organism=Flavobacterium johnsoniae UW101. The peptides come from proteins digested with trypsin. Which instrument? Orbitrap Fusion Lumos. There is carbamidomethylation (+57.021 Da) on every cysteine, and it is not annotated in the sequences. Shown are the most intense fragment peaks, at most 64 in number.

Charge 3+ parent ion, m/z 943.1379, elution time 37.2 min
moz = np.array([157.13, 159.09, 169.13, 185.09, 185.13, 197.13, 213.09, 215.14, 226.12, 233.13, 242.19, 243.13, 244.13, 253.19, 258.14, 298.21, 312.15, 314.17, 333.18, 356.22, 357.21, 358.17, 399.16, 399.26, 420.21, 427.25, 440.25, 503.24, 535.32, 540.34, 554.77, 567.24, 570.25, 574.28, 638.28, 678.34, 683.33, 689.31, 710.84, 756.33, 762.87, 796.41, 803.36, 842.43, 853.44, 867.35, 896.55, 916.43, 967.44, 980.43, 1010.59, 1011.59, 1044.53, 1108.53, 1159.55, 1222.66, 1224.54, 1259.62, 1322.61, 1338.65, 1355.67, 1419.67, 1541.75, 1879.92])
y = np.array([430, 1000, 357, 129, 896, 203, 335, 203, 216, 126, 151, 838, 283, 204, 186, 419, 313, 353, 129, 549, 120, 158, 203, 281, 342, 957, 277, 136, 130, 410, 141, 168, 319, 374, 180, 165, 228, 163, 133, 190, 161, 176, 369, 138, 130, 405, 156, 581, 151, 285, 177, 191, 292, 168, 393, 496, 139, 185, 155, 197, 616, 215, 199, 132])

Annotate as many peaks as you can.
y3 at 333.18, y4 at 420.21, y5 at 567.24, y6 at 638.28, y8 at 867.35, y9 at 980.43, y10 at 1108.53, y10^2+ at 554.77, y12 at 1322.61, y13 at 1419.67, b2 at 185.13, b3 at 298.21, b4 at 427.25, b5 at 540.34, b8 at 896.55, b9 at 1010.59, b11 at 1222.66, y2-H2O at 258.14, y5-CH4SO at 503.24, y6-CH4SO at 574.28, y7-CH4SO at 689.31, y9-CH4SO at 916.43, y10-CH4SO at 1044.53, y11-CH4SO at 1159.55, y13-CH4SO at 1355.67, y14-CH4SO at 1541.75, a2 at 157.13, a4 at 399.26, int(PVD) at 312.15, int(ALE) at 314.17, int(LEI) at 356.22, int(LKD) at 357.21, int(KDN) at 358.17, int(PDW) at 399.16, int(PVDK) at 440.25, imm W at 159.09, b9 M+1 at 1011.59

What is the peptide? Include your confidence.
LALEILKDNPDWPVDKINDAM(ox)SGEK, 99%

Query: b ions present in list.
b2, b3, b4, b5, b8, b9 and b11.

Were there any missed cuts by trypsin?
2 (after K7 and K16).

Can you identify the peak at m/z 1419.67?
The peak at m/z 1419.67 belongs to y13, i.e. the last 13 residues (PVDKINDAMSGEK), charge 1+.